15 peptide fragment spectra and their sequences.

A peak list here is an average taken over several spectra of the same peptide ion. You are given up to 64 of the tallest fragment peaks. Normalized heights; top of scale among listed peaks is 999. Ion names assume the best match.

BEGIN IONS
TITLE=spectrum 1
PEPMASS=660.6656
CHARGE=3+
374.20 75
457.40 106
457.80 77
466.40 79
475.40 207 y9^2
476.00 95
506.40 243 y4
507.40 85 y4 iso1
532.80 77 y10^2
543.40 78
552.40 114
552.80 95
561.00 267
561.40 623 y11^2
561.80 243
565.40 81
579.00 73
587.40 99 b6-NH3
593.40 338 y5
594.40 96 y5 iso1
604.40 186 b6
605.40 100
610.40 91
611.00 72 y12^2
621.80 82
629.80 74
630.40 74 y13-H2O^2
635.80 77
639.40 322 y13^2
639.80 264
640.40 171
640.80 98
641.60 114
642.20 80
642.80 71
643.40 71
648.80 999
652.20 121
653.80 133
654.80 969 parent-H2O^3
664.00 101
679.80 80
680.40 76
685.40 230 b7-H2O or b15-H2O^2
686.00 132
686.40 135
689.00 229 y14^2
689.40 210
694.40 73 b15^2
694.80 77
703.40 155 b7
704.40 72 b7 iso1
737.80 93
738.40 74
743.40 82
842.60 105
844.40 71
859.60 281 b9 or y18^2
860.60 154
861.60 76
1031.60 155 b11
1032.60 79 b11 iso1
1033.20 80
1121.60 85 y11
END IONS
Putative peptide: VYGANVVGVGDPSTASPSFR
Conf.: 99%

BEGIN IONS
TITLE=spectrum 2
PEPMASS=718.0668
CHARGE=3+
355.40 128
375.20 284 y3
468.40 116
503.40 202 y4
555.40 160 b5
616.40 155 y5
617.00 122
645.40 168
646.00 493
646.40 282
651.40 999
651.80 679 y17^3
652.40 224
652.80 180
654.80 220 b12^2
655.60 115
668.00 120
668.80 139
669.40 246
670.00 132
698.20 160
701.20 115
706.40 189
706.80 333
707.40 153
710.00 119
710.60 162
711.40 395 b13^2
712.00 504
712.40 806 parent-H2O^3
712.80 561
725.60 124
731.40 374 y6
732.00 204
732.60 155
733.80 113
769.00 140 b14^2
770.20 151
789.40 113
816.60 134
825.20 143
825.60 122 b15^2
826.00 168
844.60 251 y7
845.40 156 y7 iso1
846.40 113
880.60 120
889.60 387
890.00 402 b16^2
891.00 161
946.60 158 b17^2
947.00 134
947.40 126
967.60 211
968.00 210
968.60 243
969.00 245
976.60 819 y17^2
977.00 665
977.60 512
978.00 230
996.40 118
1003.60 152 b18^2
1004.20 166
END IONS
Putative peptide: TVPEKIPLDTTLLDLQNNK
Conf.: 99%

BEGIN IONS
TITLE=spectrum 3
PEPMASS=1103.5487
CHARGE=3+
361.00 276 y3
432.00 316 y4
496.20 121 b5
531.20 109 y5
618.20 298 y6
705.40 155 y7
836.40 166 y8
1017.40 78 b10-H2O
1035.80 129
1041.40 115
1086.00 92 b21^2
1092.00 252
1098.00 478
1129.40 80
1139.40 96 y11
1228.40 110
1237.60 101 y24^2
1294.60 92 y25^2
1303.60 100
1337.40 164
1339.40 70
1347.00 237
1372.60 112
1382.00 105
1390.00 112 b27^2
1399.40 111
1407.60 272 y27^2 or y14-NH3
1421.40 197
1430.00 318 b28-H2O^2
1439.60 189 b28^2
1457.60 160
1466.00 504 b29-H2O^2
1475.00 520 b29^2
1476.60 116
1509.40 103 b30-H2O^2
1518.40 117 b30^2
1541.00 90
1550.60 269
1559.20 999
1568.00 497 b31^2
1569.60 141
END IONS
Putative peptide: SVPLVPELSLQNSQASYAGDLSSEMSSVASVR
Conf.: 90%

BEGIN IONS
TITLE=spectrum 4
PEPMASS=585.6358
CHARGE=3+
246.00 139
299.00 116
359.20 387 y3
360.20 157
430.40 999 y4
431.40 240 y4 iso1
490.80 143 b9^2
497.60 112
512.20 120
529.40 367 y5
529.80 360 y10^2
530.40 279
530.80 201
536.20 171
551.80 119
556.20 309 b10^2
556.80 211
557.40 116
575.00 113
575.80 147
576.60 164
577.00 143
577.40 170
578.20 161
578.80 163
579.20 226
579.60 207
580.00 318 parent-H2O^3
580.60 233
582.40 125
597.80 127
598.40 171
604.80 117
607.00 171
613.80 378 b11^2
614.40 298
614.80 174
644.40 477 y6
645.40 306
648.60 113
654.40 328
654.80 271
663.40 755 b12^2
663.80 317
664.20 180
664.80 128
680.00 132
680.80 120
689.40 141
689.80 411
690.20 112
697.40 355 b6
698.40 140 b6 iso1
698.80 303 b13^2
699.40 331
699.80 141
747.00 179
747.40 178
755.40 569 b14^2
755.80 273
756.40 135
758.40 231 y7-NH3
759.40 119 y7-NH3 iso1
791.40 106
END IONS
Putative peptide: TTIHIMPDAMDVALAR
Conf.: 90%

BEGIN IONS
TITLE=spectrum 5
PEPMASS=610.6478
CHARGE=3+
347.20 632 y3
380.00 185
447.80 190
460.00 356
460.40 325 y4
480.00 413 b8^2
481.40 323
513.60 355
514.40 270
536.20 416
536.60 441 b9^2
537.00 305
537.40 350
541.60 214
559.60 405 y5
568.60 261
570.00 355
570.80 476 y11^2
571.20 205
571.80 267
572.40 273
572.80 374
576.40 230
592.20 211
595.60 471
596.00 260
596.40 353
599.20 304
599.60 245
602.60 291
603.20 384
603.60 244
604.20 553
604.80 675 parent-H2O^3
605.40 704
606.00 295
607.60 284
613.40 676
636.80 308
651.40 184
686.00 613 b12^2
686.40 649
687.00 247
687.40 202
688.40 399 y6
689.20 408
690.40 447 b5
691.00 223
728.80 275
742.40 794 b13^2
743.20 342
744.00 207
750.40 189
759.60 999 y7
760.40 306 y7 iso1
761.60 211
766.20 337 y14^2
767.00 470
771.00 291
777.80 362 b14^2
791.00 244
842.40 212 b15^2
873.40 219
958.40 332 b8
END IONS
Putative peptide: WLVMC(+57.02)NPGLAEVIAEK
Conf.: 99%

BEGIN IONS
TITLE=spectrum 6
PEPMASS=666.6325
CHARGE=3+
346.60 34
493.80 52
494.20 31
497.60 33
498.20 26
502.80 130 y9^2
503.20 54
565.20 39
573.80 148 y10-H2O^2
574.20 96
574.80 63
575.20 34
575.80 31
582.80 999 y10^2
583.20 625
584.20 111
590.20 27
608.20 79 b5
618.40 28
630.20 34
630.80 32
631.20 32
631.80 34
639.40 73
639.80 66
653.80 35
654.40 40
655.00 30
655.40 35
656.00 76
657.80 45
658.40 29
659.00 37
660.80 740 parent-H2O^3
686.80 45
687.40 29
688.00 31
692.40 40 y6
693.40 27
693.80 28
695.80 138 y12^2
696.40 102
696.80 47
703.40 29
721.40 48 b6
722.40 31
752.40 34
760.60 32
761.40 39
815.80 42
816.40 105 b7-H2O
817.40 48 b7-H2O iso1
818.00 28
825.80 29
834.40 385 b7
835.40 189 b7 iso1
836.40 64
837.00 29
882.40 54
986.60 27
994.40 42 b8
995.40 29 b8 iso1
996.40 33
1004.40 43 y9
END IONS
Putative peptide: SEDFELIC(+57.02)PNTPDTTMK
Conf.: 90%

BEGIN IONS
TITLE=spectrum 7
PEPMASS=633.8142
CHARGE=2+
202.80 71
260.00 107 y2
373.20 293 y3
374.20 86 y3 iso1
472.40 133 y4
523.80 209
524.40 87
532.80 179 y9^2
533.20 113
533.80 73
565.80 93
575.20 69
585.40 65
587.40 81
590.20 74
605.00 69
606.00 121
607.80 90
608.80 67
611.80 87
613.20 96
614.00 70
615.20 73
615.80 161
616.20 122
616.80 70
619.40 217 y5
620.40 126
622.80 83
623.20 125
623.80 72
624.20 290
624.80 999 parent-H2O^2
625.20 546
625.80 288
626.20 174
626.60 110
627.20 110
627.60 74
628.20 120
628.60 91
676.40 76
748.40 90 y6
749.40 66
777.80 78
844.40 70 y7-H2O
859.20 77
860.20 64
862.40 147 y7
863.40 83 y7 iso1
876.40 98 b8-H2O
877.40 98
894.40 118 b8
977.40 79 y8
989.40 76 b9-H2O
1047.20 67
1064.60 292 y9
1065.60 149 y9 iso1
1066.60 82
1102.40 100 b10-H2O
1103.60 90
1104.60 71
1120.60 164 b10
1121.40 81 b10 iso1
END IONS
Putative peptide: SDSDNEFVLLK
Conf.: 99%

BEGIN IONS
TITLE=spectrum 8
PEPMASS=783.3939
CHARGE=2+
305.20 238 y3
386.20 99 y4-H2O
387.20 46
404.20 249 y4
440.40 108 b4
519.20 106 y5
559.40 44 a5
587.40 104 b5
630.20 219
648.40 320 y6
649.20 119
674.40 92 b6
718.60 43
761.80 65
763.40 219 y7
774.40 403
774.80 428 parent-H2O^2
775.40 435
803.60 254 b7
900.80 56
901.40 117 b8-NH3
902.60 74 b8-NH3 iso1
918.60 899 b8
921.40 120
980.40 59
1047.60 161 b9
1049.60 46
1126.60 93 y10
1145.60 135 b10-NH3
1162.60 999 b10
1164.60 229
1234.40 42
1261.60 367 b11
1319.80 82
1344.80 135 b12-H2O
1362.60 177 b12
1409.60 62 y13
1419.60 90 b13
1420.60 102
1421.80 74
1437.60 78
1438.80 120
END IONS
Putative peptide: RIGIFSEDEDVTGK
Conf.: 99%

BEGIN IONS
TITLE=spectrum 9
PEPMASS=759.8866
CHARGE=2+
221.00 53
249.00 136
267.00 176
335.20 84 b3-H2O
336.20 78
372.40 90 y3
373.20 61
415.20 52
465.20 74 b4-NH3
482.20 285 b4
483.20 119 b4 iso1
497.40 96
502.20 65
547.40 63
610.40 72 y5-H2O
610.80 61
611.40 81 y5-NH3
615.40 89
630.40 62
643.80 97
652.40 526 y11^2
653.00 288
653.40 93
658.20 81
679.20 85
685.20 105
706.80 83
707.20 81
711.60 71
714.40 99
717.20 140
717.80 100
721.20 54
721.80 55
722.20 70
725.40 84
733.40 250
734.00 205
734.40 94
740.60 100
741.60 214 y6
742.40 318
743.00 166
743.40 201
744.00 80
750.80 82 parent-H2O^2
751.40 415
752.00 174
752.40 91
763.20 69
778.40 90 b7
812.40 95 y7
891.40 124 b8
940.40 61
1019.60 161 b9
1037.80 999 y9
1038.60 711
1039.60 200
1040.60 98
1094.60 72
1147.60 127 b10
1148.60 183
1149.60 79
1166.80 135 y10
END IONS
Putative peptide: SQHEPQALQQPQK
Conf.: 99%

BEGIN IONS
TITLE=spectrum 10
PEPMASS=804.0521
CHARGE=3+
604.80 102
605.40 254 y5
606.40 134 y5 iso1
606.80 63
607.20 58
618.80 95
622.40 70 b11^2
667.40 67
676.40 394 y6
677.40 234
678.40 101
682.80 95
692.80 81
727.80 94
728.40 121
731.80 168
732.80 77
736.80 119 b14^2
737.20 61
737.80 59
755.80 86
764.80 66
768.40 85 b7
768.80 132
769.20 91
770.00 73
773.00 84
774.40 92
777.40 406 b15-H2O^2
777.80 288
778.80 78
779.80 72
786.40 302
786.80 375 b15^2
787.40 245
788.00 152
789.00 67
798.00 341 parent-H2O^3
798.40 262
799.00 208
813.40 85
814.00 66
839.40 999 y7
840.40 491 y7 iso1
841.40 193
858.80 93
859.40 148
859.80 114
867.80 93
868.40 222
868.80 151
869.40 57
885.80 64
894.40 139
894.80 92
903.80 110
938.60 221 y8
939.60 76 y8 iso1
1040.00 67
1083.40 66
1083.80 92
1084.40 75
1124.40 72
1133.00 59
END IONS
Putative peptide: THMGLDIVC(+57.02)TDGATVYAPFDVK
Conf.: 99%

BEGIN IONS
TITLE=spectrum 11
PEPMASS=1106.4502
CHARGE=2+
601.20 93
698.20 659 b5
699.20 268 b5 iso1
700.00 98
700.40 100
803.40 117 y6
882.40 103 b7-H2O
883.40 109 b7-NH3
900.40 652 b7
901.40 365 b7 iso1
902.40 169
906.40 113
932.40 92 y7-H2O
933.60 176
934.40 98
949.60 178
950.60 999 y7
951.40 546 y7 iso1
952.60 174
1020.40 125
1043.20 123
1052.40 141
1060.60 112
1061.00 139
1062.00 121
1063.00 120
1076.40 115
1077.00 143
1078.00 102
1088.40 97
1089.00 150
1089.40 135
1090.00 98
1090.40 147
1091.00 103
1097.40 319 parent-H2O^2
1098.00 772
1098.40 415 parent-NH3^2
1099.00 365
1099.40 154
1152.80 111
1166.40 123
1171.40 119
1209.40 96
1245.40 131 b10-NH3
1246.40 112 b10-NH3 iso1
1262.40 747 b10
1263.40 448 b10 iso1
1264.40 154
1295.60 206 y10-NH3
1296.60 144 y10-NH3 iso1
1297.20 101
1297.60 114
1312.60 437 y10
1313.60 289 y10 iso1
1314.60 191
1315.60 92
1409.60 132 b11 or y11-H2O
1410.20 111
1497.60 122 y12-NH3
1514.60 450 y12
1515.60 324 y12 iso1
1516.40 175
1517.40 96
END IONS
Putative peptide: RHEC(+57.02)DSDC(+57.02)SDFHTYLNR
Conf.: 90%

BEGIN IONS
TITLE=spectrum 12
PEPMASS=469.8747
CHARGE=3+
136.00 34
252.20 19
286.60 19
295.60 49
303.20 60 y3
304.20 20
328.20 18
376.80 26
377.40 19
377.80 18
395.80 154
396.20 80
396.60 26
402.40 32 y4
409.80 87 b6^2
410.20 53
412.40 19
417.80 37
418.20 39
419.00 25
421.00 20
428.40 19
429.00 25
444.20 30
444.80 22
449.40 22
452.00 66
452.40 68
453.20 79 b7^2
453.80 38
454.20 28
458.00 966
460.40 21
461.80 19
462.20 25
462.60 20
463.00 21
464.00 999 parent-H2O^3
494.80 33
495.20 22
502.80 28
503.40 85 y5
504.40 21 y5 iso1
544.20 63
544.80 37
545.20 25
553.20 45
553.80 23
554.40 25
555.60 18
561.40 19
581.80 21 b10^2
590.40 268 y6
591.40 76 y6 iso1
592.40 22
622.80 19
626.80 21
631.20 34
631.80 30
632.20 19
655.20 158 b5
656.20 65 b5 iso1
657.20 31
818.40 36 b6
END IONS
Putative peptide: YSEC(+57.02)DYSTVGVK
Conf.: 99%

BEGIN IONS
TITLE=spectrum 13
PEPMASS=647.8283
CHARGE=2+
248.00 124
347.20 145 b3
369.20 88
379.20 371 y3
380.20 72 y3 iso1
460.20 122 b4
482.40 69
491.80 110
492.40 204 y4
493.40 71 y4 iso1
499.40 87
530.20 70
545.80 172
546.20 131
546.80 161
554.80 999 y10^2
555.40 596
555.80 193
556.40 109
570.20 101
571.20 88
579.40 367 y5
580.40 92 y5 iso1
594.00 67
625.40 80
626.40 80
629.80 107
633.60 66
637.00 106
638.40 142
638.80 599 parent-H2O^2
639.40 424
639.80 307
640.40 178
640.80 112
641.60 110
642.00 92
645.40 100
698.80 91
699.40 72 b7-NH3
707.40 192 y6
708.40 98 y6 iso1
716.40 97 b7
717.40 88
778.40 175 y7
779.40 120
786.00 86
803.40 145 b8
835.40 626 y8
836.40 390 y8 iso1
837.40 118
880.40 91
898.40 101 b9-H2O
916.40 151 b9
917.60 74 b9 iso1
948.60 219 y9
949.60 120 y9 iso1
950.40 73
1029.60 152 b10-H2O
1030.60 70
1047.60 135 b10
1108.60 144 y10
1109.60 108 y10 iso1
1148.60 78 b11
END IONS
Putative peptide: SVC(+57.02)LGAQSIMTK
Conf.: 99%

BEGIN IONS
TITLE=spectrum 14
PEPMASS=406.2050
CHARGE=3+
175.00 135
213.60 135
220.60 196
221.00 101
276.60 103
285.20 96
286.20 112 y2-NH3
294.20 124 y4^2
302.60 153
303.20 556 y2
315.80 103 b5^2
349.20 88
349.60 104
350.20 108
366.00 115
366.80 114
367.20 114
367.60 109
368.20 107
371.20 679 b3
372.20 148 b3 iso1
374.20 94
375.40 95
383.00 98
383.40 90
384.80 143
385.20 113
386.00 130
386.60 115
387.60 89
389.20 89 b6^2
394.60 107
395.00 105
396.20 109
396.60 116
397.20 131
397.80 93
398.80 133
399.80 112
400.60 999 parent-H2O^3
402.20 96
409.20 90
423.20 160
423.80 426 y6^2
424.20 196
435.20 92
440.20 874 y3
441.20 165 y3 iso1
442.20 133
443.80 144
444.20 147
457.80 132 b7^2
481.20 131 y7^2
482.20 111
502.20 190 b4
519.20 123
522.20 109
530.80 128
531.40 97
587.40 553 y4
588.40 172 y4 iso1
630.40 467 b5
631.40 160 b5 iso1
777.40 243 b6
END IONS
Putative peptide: VRDMQFHQR
Conf.: 98%

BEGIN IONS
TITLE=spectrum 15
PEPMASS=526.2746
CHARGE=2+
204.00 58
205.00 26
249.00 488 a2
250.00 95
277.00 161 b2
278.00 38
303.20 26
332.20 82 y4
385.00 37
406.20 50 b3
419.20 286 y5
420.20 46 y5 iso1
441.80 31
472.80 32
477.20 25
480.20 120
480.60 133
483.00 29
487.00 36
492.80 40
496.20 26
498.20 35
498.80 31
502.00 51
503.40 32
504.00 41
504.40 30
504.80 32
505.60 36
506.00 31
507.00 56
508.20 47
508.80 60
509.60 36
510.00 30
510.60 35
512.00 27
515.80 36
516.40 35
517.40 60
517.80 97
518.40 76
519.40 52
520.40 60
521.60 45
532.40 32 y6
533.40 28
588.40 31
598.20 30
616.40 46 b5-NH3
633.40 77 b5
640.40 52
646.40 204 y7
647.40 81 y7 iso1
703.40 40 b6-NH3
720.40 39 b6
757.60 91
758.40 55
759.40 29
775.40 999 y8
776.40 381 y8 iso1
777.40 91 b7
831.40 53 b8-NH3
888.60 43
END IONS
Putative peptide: YIENLSGAGK
Conf.: 99%

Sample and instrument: The sample derives from Danio rerio. Peptides were fragmented with CID. Fragment tolerance: 0.5 m/z.